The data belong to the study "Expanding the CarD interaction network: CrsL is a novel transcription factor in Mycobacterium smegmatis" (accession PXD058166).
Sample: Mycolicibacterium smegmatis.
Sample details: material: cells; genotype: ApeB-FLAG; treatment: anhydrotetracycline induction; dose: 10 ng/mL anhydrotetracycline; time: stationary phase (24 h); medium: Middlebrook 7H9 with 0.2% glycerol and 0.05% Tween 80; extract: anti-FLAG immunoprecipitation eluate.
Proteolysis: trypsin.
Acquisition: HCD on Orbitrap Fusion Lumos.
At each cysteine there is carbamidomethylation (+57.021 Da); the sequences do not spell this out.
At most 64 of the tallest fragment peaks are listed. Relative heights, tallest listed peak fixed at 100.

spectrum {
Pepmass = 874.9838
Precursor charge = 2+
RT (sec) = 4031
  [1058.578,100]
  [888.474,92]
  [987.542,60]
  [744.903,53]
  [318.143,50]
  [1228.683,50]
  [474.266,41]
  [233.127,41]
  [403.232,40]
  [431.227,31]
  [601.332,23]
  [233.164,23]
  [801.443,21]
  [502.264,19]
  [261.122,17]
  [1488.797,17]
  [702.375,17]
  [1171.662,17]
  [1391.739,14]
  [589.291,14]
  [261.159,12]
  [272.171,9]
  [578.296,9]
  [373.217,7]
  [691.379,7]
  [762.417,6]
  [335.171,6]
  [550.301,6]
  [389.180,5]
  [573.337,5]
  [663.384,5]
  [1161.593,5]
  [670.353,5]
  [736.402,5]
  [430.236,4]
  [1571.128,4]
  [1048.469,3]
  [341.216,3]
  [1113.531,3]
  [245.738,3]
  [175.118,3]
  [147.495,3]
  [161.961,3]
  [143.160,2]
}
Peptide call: FLPYGIAVSVLDTTPR (99%)
PTMs: none
Chemical formula: C82H129N19O23
Precursor error: +1.2 ppm
Bonds covered: 14 of 15
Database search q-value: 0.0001
Protein's organism: Mycolicibacterium smegmatis
Precursor neutral mass: 1747.953 Da
Order not fixed by the main ion series: F1-L2
Peak annotations:
- y1, 175.118
- y2, 272.171
- y3, 373.217
- y4, 474.266
- y5, 589.291
- y6, 702.375
- y7, 801.443
- y8, 888.474
- y9, 987.542
- y10, 1058.578
- y11, 1171.662
- y12, 1228.683
- y13, 1391.739
- y14, 1488.797
- y14++, 744.903
- b2, 261.159
- b5, 578.296
- b6, 691.379
- b7, 762.417
- a2, 233.164
- a5, 550.301
- a6, 663.384
- int. PY-CO, 233.127
- int. PY, 261.122
- int. PYG, 318.143
- int. GIAV, 341.216
- int. LPYG, 431.227
- int. PYGIA, 502.264
- int. PYGIAV, 601.332